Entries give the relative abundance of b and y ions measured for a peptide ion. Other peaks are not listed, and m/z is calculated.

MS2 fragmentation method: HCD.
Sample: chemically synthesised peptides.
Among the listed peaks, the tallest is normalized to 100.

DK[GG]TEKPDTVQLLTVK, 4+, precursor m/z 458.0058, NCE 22
  147.1128 / 10 <y1>
  230.6601 / 5 <y4++>
  246.1812 / 8 <y2>
  287.2021 / 4 <y5++>
  343.8331 / 7 <b8+++>
  347.2289 / 40 <y3>
  351.2314 / 11 <y6++>
  358.1721 / 24 <b2>
  376.8559 / 3 <b9+++>
  400.7657 / 2 <y7++>
  419.5421 / 9 <b10+++>
  457.6012 / 7 <y12+++>
  459.2198 / 9 <b3>
  460.3130 / 53 <y4>
  464.7222 / 9 <b7++>
  515.2460 / 100 <b8++>
  564.7802 / 42 <b9++>
  573.3970 / 71 <y5>
  588.2624 / 9 <b4>
  628.8095 / 48 <b10++>
  701.4556 / 97 <y6>
  716.3574 / 5 <b5>
  928.4371 / 2 <b7>
  1029.4847 / 5 <b8>
  1128.5531 / 3 <b9>

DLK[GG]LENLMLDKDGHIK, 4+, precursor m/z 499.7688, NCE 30
  147.1128 / 57 <y1>
  229.1183 / 40 <b2>
  236.1317 / 7 <b3++>
  260.1969 / 28 <y2>
  349.2032 / 24 <y6++>
  397.2558 / 7 <y3>
  406.7167 / 22 <y7++>
  454.2773 / 31 <y4>
  463.2587 / 74 <y8++>
  471.2562 / 77 <b3>
  509.2729 / 13 <y13+++>
  528.7789 / 100 <y9++>
  569.3042 / 37 <y5>
  584.3402 / 23 <b4>
  585.3210 / 45 <y10++>
  589.9856 / 15 <y14+++>
  642.3425 / 44 <y11++>
  650.3343 / 13 <b10++>
  697.3992 / 39 <y6>
  706.8638 / 37 <y12++>
  713.3828 / 18 <b5>
  714.3818 / 7 <b11++>
  763.4058 / 23 <y13++>
  812.4261 / 78 <y7>
  827.4258 / 20 <b6>
  925.5101 / 58 <y8>

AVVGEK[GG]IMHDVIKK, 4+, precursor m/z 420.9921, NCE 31
  147.1128 / 40 <y1>
  171.1128 / 58 <b2>
  275.2078 / 22 <y2>
  327.2027 / 4 <b4>
  370.2267 / 7 <y6++>
  388.2918 / 10 <y3>
  435.7469 / 6 <y7++>
  452.2552 / 18 <y10+++>
  471.2624 / 11 <y11+++>
  487.3603 / 12 <y4>
  492.2890 / 10 <y8++>
  504.2852 / 20 <y12+++>
  602.3872 / 21 <y5>
  613.3579 / 22 <y9++>
  677.8792 / 44 <y10++>
  698.3832 / 7 <b6>
  706.3900 / 100 <y11++>
  739.4461 / 20 <y6>
  755.9241 / 5 <y12++>
  870.4866 / 18 <y7>
  983.5707 / 17 <y8>